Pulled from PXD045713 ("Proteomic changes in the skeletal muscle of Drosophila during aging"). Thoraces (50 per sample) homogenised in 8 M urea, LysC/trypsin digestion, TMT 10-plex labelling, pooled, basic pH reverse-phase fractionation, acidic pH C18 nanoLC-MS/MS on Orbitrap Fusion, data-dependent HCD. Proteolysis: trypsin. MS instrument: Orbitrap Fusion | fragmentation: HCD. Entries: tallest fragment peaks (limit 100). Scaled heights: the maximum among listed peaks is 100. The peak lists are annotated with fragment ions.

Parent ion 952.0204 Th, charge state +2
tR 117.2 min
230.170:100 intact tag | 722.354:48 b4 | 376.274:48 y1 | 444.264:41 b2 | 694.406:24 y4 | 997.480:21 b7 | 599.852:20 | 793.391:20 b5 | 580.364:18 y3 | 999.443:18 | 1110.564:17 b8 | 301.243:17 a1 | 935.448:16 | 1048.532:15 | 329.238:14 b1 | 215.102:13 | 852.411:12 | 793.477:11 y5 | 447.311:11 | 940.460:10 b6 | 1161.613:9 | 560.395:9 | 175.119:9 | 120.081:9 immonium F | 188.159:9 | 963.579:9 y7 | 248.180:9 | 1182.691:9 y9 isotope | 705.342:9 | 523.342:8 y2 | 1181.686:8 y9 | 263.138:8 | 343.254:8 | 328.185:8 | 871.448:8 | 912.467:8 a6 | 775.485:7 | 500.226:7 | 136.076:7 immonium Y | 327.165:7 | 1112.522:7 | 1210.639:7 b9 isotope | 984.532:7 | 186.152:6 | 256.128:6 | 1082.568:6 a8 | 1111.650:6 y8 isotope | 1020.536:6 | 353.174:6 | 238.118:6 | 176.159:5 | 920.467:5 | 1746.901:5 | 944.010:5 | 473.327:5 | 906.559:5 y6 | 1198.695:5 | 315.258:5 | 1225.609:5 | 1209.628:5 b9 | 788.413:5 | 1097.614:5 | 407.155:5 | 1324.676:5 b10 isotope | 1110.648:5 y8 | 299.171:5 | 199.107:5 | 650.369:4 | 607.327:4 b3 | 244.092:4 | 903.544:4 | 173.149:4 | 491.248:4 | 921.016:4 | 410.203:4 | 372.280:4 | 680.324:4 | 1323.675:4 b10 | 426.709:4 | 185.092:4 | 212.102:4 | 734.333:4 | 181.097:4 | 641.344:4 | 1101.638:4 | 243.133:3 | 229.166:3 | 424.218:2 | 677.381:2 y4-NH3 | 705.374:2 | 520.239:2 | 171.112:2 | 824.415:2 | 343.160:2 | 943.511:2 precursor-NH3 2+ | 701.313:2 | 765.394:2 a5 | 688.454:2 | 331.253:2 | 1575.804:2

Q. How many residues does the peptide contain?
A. It has 13 residues.

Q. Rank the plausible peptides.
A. (+229.16)-VDYDAFGLVNGFK(+229.16) (confidence 0.99)

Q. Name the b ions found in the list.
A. b1, b2, b3, b4, b5, b6, b7, b8, b9 and b10.